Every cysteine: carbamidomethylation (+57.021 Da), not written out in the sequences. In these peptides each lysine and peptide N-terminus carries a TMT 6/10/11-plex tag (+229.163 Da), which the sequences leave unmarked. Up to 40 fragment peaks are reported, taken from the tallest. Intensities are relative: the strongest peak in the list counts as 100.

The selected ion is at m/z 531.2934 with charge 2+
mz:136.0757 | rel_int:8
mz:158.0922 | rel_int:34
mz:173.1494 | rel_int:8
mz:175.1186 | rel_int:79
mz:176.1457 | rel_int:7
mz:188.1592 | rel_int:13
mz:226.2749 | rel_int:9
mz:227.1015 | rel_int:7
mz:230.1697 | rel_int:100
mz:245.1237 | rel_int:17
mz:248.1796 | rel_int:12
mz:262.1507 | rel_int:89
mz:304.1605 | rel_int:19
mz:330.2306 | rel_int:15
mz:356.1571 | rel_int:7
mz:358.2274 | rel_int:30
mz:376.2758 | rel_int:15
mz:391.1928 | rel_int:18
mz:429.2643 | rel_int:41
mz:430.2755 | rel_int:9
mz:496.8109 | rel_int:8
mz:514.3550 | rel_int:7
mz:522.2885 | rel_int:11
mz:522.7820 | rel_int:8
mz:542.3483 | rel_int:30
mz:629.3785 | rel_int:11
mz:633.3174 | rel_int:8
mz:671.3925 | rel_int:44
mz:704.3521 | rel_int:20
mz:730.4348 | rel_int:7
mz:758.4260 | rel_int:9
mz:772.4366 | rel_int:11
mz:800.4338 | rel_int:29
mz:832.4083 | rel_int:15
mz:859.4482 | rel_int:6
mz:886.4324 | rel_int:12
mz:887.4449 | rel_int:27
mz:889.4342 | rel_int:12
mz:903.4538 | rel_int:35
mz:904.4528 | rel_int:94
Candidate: QAIEESR, probability 90% / QALEESR, probability 5%
I/L variants: identical fragment masses.
Modified residues: only the fixed ones | Formula: C41[13C]4H77N12[15N]O16 | Bond coverage: 6 of 6 | Measured neutral mass: 1060.572 Da | Residues the ladder does not order: none
Peak assignments under the best match: 175.1186 (y1) | 262.1507 (y2) | 391.1928 (y3) | 633.3174 (y5) | 704.3521 (y6) | 358.2274 (b1) | 429.2643 (b2) | 542.3483 (b3) | 671.3925 (b4) | 800.4338 (b5) | 158.0922 (y1-NH3) | 245.1237 (y2-NH3) | 330.2306 (a1) | 514.3550 (a3) | 772.4366 (a5) | 522.2885 (prec-H2O++) | 522.7820 (prec-NH3++) | 230.1697 (cleaved tag)

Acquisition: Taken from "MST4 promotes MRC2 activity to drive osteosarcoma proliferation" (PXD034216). This one is from Homo sapiens. The sample: strain: SaOS-2; material: osteosarcoma cells; tmt mix: MST4 overexpression and empty vector control, three replicates each. Proteins were digested with trypsin. Setup: Orbitrap Fusion, HCD.